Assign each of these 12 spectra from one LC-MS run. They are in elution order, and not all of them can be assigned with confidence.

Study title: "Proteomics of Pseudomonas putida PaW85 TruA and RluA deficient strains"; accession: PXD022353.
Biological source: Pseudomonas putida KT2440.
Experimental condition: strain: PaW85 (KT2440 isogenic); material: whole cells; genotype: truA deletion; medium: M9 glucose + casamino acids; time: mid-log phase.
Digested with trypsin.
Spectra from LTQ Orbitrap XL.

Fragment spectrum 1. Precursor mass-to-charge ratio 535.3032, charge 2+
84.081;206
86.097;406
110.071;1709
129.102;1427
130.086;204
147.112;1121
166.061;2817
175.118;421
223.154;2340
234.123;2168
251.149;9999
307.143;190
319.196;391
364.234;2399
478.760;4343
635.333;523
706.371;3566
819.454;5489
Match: LHLASTGATAK
Probability: 0.99
Mods: none | Taxon: Pseudomonas putida
Marked peaks:
84.081;206 (imm(K-NH3))
86.097;406 (imm(L/I))
110.071;1709 (imm(H))
129.102;1427 (y(1)-H2O+)
130.086;204 (y(1)-NH3+)
147.112;1121 (y(1)+)
166.061;2817 (unassigned)
175.118;421 (unassigned)
223.154;2340 (a(2)+)
234.123;2168 (unassigned)
251.149;9999 (b(2)+)
307.143;190 (unassigned)
319.196;391 (y(3)+)
364.234;2399 (b(3)+)
478.760;4343 (y(10)++)
635.333;523 (y(7)+)
706.371;3566 (y(8)+)
819.454;5489 (y(9)+)

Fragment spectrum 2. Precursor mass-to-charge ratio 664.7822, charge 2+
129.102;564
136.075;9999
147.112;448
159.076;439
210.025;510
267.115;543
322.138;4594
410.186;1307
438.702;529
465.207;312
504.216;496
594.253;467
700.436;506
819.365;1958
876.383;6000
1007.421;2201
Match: TGYMGPQEC[Carbamidomethyl]ASK
Probability: 0.99
Mods: carbamidomethylation on C9 | Taxon: Pseudomonas putida
Marked peaks:
129.102;564 (y(1)-H2O+)
136.075;9999 (imm(Y))
147.112;448 (y(1)+)
159.076;439 (b(2)+)
210.025;510 (unassigned)
267.115;543 (unassigned)
322.138;4594 (b(3)+)
410.186;1307 (y(7)++)
438.702;529 (y(8)++)
465.207;312 (y(4)+)
504.216;496 (y(9)++)
594.253;467 (y(5)+)
700.436;506 (unassigned)
819.365;1958 (y(7)+)
876.383;6000 (y(8)+)
1007.421;2201 (y(9)+)

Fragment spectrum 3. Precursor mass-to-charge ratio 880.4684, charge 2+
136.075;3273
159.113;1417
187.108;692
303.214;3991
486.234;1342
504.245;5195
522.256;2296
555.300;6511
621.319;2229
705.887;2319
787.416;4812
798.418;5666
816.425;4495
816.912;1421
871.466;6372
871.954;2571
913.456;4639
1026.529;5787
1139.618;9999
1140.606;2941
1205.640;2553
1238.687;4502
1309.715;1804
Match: SVYTAVLIDKDHDRK
Probability: 0.99
Mods: none | Taxon: Pseudomonas putida
Marked peaks:
136.075;3273 (imm(Y))
159.113;1417 (a(2)+)
187.108;692 (b(2)+)
303.214;3991 (y(2)+)
486.234;1342 (unassigned)
504.245;5195 (b(5)-H2O+)
522.256;2296 (b(5)+)
555.300;6511 (y(4)+)
621.319;2229 (b(6)+)
705.887;2319 (y(12)++)
787.416;4812 (y(13)++)
798.418;5666 (y(6)+)
816.425;4495 (unassigned)
816.912;1421 (unassigned)
871.466;6372 (precursor-H2O++)
871.954;2571 (precursor-NH3++)
913.456;4639 (y(7)+)
1026.529;5787 (y(8)+)
1139.618;9999 (y(9)+)
1140.606;2941 (unassigned)
1205.640;2553 (b(11)+)
1238.687;4502 (y(10)+)
1309.715;1804 (y(11)+)

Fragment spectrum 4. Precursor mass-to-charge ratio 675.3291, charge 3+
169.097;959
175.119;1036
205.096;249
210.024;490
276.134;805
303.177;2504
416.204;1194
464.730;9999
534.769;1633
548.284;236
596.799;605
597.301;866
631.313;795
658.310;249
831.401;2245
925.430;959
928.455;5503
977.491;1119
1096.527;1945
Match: HSSIKEEEGVPPADEMIR
Probability: 0.60
Marked peaks:
169.097;959 (int. PA)
175.119;1036 (y(1)+)
205.096;249 (unassigned)
210.024;490 (unassigned)
276.134;805 (unassigned)
303.177;2504 (unassigned)
416.204;1194 (y(7)++)
464.730;9999 (y(8)++)
534.769;1633 (unassigned)
548.284;236 (y(4)+)
596.799;605 (unassigned)
597.301;866 (unassigned)
631.313;795 (unassigned)
658.310;249 (unassigned)
831.401;2245 (y(7)+)
925.430;959 (b(17)++)
928.455;5503 (y(8)+)
977.491;1119 (unassigned)
1096.527;1945 (b(10)+)

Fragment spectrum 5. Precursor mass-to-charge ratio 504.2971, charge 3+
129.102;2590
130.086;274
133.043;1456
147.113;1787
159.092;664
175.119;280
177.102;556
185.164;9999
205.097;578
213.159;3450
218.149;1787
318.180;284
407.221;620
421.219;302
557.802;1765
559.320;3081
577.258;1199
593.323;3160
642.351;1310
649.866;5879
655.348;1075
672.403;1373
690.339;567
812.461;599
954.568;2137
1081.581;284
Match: LVIAC[Carbamidomethyl]PDRVGIVAK
Probability: 0.99
Mods: carbamidomethylation on C5 | Taxon: Pseudomonas putida
Marked peaks:
129.102;2590 (y(1)-H2O+)
130.086;274 (y(1)-NH3+)
133.043;1456 (imm(C(cam)))
147.113;1787 (y(1)+)
159.092;664 (unassigned)
175.119;280 (unassigned)
177.102;556 (unassigned)
185.164;9999 (a(2)+)
205.097;578 (unassigned)
213.159;3450 (b(2)+)
218.149;1787 (y(2)+)
318.180;284 (unassigned)
407.221;620 (unassigned)
421.219;302 (unassigned)
557.802;1765 (y(10)++)
559.320;3081 (unassigned)
577.258;1199 (unassigned)
593.323;3160 (y(11)++)
642.351;1310 (unassigned)
649.866;5879 (y(12)++)
655.348;1075 (unassigned)
672.403;1373 (unassigned)
690.339;567 (unassigned)
812.461;599 (unassigned)
954.568;2137 (y(9)+)
1081.581;284 (b(10)+)

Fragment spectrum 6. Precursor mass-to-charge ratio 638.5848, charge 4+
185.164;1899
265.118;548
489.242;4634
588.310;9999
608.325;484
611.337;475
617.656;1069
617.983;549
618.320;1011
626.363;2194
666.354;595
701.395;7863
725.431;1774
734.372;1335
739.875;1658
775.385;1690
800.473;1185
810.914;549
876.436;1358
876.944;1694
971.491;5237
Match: LRGEVAVMDIHDETGKVIVEQGR
Probability: 0.90
Mods: none | Taxon: Pseudomonas putida
Marked peaks:
185.164;1899 (unassigned)
265.118;548 (unassigned)
489.242;4634 (y(4)+)
588.310;9999 (y(5)+)
608.325;484 (unassigned)
611.337;475 (unassigned)
617.656;1069 (b(17)+++)
617.983;549 (unassigned)
618.320;1011 (unassigned)
626.363;2194 (b(6)+)
666.354;595 (y(18)+++)
701.395;7863 (y(6)+)
725.431;1774 (b(7)+)
734.372;1335 (y(13)++)
739.875;1658 (unassigned)
775.385;1690 (b(14)-NH3++)
800.473;1185 (y(7)+)
810.914;549 (unassigned)
876.436;1358 (b(16)++)
876.944;1694 (b(16)++ isotope)
971.491;5237 (b(9)+)

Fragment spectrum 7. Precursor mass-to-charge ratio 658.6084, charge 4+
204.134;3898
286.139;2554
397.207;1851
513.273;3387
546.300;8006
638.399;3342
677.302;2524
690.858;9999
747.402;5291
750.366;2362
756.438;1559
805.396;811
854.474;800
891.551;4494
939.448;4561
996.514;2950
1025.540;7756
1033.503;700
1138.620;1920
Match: TVRPAITDNGLIGDLVDNHVVVEGK
Probability: 0.90
Mods: none | Taxon: Pseudomonas putida
Marked peaks:
204.134;3898 (y(2)+)
286.139;2554 (int. IGD)
397.207;1851 (unassigned)
513.273;3387 (b(10)++)
546.300;8006 (unassigned)
638.399;3342 (b(6)+)
677.302;2524 (unassigned)
690.858;9999 (y(13)++)
747.402;5291 (y(14)++)
750.366;2362 (unassigned)
756.438;1559 (unassigned)
805.396;811 (unassigned)
854.474;800 (b(8)+)
891.551;4494 (unassigned)
939.448;4561 (unassigned)
996.514;2950 (y(9)+)
1025.540;7756 (b(10)+)
1033.503;700 (unassigned)
1138.620;1920 (b(11)+)

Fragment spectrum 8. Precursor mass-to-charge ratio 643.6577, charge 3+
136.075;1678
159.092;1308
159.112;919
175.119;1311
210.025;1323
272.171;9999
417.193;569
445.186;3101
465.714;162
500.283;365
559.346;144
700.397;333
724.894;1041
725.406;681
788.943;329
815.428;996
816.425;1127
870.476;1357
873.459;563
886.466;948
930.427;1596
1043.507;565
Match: IQRDWC[Carbamidomethyl]ALADTVLDPR
Probability: 0.90
Mods: carbamidomethylation on C6 | Taxon: Pseudomonas putida
Marked peaks:
136.075;1678 (unassigned)
159.092;1308 (imm(W))
159.112;919 (unassigned)
175.119;1311 (y(1)+)
210.025;1323 (unassigned)
272.171;9999 (y(2)+)
417.193;569 (unassigned)
445.186;3101 (unassigned)
465.714;162 (b(7)++)
500.283;365 (y(4)+)
559.346;144 (unassigned)
700.397;333 (y(6)+)
724.894;1041 (unassigned)
725.406;681 (unassigned)
788.943;329 (unassigned)
815.428;996 (y(7)+)
816.425;1127 (unassigned)
870.476;1357 (unassigned)
873.459;563 (unassigned)
886.466;948 (y(8)+)
930.427;1596 (b(7)+)
1043.507;565 (b(8)+)

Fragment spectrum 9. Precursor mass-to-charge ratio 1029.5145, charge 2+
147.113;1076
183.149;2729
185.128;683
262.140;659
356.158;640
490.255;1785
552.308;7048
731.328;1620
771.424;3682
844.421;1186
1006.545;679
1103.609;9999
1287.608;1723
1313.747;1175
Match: [Gln->pyro-Glu]-QLMQQLGKDFDPALLDDK
Probability: 0.90
Mods: cyclisation to pyroglutamate on the N-terminus | Taxon: Pseudomonas putida
Marked peaks:
147.113;1076 (y(1)+)
183.149;2729 (unassigned)
185.128;683 (unassigned)
262.140;659 (y(2)+)
356.158;640 (b(3)+)
490.255;1785 (y(4)+)
552.308;7048 (unassigned)
731.328;1620 (unassigned)
771.424;3682 (y(7)+)
844.421;1186 (unassigned)
1006.545;679 (unassigned)
1103.609;9999 (unassigned)
1287.608;1723 (b(11)+)
1313.747;1175 (unassigned)

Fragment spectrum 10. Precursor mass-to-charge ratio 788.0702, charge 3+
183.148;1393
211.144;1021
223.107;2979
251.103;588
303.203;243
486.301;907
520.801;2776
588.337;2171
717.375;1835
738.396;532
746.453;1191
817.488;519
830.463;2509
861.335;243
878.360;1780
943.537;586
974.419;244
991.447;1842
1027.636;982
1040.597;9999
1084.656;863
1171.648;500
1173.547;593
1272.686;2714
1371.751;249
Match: SYGQEAQNIVTMPLLEGLDGVK
Probability: 0.99
Mods: none | Taxon: Pseudomonas putida
Marked peaks:
183.148;1393 (int. PL-CO)
211.144;1021 (int. PL)
223.107;2979 (a(2)+)
251.103;588 (b(2)+)
303.203;243 (y(3)+)
486.301;907 (unassigned)
520.801;2776 (y(10)++)
588.337;2171 (y(6)+)
717.375;1835 (y(7)+)
738.396;532 (unassigned)
746.453;1191 (unassigned)
817.488;519 (unassigned)
830.463;2509 (y(8)+)
861.335;243 (b(8)-NH3+)
878.360;1780 (b(8)+)
943.537;586 (y(9)+)
974.419;244 (b(9)-NH3+)
991.447;1842 (b(9)+)
1027.636;982 (unassigned)
1040.597;9999 (y(10)+)
1084.656;863 (unassigned)
1171.648;500 (y(11)+)
1173.547;593 (b(11)-H2O+)
1272.686;2714 (y(12)+)
1371.751;249 (y(13)+)

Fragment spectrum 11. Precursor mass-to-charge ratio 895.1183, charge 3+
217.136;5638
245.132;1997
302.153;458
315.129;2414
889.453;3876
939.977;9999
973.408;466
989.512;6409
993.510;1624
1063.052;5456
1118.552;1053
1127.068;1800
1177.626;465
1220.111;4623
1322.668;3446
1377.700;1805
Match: LMGEQFVTGETIAEALANASRFEAK
Probability: 0.90
Mods: none | Taxon: Pseudomonas putida
Marked peaks:
217.136;5638 (a(2)+)
245.132;1997 (b(2)+)
302.153;458 (b(3)+)
315.129;2414 (int. GEQ)
889.453;3876 (y(17)++)
939.977;9999 (y(18)++)
973.408;466 (unassigned)
989.512;6409 (y(19)++)
993.510;1624 (y(9)+)
1063.052;5456 (y(20)++)
1118.552;1053 (y(21)-NH3++)
1127.068;1800 (y(21)++)
1177.626;465 (y(11)+)
1220.111;4623 (y(23)++)
1322.668;3446 (unassigned)
1377.700;1805 (y(13)+)

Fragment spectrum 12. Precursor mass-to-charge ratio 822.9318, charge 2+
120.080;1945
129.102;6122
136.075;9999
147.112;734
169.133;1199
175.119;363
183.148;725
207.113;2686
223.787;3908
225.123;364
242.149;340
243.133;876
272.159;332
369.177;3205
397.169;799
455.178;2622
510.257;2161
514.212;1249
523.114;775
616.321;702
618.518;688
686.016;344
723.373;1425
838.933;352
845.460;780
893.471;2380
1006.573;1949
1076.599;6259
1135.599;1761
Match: [Gln->pyro-Glu]-QGDIIELGITATAFGR
Probability: 0.90
Mods: cyclisation to pyroglutamate on the N-terminus | Taxon: Pseudomonas putida
Marked peaks:
120.080;1945 (imm(F))
129.102;6122 (unassigned)
136.075;9999 (unassigned)
147.112;734 (unassigned)
169.133;1199 (unassigned)
175.119;363 (y(1)+)
183.148;725 (unassigned)
207.113;2686 (unassigned)
223.787;3908 (unassigned)
225.123;364 (unassigned)
242.149;340 (unassigned)
243.133;876 (unassigned)
272.159;332 (int. GIT)
369.177;3205 (a(4)+)
397.169;799 (b(4)+)
455.178;2622 (unassigned)
510.257;2161 (b(5)+)
514.212;1249 (unassigned)
523.114;775 (unassigned)
616.321;702 (y(12)-NH3++)
618.518;688 (unassigned)
686.016;344 (unassigned)
723.373;1425 (y(7)+)
838.933;352 (unassigned)
845.460;780 (unassigned)
893.471;2380 (y(9)+)
1006.573;1949 (y(10)+)
1076.599;6259 (unassigned)
1135.599;1761 (y(11)+)